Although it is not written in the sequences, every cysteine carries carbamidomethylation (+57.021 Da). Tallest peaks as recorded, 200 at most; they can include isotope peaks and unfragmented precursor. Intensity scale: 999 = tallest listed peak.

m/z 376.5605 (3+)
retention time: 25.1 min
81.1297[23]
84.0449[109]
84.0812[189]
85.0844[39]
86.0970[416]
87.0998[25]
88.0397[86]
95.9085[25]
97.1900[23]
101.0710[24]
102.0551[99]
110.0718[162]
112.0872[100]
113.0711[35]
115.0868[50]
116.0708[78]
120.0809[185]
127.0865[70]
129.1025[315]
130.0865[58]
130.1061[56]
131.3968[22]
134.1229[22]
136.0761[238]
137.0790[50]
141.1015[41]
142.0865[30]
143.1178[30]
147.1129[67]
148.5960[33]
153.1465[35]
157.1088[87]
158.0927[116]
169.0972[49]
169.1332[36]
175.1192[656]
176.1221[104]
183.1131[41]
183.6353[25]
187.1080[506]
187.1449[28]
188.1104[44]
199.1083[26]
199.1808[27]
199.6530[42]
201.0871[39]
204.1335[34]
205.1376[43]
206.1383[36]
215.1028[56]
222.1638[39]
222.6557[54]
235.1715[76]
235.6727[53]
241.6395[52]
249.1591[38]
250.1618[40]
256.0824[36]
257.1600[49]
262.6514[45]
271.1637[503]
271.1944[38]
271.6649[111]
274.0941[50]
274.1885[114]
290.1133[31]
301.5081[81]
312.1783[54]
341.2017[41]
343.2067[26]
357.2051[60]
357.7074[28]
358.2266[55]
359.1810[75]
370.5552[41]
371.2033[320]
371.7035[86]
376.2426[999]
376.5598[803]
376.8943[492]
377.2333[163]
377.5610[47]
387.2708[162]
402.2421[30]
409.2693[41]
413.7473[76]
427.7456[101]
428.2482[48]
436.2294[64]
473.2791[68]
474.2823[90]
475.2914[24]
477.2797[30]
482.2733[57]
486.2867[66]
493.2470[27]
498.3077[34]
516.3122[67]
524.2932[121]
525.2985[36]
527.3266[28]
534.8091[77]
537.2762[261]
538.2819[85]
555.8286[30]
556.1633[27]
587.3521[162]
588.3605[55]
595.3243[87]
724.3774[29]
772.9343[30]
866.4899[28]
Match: RRLDAELVR
Confidence: secure, 99%
Also possible: none
Modified residues: none; Molecular formula: C47H86N18O14; Theoretical neutral mass: 1126.6571 Da; Precursor mass error: +2.3 ppm; Intensity explained: 48%; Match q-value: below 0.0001; Organism: Streptomyces peucetius
Assignments: 175.1192 -> y1, 274.1885 -> y2, 387.2708 -> y3, 516.3122 -> y4, 587.3521 -> y5, 486.2867 -> y8++, 157.1088 -> b2++, 271.1637 -> b4++, 371.2033 -> b6++, 427.7456 -> b7++, 477.2797 -> b8++, 158.0927 -> y1-NH3, 257.1600 -> y2-NH3, 498.3077 -> y4-H2O, 148.5960 -> b2-NH3++, 409.2693 -> b3-NH3, 205.1376 -> b3-NH3++, 524.2932 -> b4-NH3, 262.6514 -> b4-NH3++, 595.3243 -> b5-NH3, 724.3774 -> b6-NH3, 370.5552 -> precursor-H2O+++, 376.5598 -> precursor+++, 201.0871 -> internal-AE, 84.0449 -> imm E-H2O, 86.0970 -> imm L/I, 88.0397 -> imm D, 102.0551 -> imm E, 112.0872 -> imm R-NH3, 87.0998 -> imm L/I isotope, 176.1221 -> y1 isotope, 271.6649 -> b4++ isotope, 371.7035 -> b6++ isotope, 376.8943 -> precursor+++ isotope, 428.2482 -> b7++ isotope, 525.2985 -> b4-NH3 isotope, 588.3605 -> y5 isotope

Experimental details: The sample analysed here came from Streptomyces peucetius subsp. caesius. Proteolysis: trypsin. Setup: Q Exactive HF, HCD.